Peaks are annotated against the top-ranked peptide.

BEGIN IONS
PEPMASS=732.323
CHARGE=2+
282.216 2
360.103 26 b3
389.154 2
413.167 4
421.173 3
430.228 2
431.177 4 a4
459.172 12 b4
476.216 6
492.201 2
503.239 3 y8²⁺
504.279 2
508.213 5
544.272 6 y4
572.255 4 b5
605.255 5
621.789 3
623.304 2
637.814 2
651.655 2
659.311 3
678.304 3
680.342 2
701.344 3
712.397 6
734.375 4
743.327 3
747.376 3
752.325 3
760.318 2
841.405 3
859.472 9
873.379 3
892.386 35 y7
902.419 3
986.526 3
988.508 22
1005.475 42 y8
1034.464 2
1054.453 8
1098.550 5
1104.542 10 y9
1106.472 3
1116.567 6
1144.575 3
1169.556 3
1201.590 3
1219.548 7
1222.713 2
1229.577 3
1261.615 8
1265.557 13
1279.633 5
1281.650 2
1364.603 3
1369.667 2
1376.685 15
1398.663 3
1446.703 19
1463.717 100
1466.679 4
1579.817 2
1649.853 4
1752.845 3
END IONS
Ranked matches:
1) DDEVIC(cam)TSFYSK: strong
Formula: C63H94N14O24S
Calculated monoisotopic mass: 1462.6286 Da
Share of listed intensity explained: 29%
Bonds covered: 4 of 11
Organism: Homo sapiens
Observed mass: 1462.631 Da
Residues the ladder does not order: D1-E3, C6-S8, F9-K12

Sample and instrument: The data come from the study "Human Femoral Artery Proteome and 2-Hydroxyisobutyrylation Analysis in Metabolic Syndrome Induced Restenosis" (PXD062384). The sample under study is from Homo sapiens. Protease for the digest: trypsin. The instrument used was timsTOF Pro. These are deconvoluted peaks, so an ion of higher charge, the precursor included, can appear at its 1+ m/z.